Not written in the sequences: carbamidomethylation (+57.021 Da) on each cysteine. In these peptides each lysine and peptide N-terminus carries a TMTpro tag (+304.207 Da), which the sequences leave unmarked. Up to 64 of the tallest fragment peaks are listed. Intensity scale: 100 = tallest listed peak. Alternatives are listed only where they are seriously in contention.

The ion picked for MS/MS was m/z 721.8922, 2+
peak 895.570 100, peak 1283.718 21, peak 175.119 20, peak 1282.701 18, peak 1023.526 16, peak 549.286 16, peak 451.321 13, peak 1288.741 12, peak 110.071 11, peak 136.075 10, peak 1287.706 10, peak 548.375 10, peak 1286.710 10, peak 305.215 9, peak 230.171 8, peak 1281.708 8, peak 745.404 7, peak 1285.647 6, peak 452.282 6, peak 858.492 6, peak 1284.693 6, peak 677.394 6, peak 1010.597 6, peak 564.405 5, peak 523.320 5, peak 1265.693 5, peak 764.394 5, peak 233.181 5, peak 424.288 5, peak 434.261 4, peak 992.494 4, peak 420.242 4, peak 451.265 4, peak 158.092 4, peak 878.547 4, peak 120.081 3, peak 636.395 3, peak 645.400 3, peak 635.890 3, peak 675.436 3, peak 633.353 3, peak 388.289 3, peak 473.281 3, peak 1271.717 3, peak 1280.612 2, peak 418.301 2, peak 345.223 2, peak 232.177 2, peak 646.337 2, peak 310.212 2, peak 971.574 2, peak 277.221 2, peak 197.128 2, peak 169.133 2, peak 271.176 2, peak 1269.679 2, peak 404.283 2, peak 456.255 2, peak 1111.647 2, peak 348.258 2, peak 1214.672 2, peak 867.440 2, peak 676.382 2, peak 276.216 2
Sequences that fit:
1) DGVGMVEYLR (very likely, 90%)
Calculated mass: 1441.7560 Da
Error: +9.6 ppm
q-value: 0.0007
Protein's organism: Homo sapiens
Observed mass: 1441.770 Da
Fragment annotation: 136.08 -> immonium Y; 158.09 -> y1-17; 175.12 -> y1; 271.18 -> y2-17; 305.22 -> tag ion; 420.24 -> b1; 451.27 -> y3; 633.35 -> b4; 764.39 -> b5; 867.44 -> y7; 992.49 -> b7; 1023.53 -> y9
Probable second peptide in the scan: EDPVLLQGIR [z=2] - 345.22 -> y3; 473.28 -> y4; 549.29 -> b2; 646.34 -> b3; 745.40 -> b4; 858.49 -> b5; 895.57 -> y8; 971.57 -> b6; 1010.60 -> y9

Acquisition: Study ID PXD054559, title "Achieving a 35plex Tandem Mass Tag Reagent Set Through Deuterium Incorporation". Species sampled: Homo sapiens. Experimental condition: material: cells. Protease: trypsin. Fragmentation technique: HCD.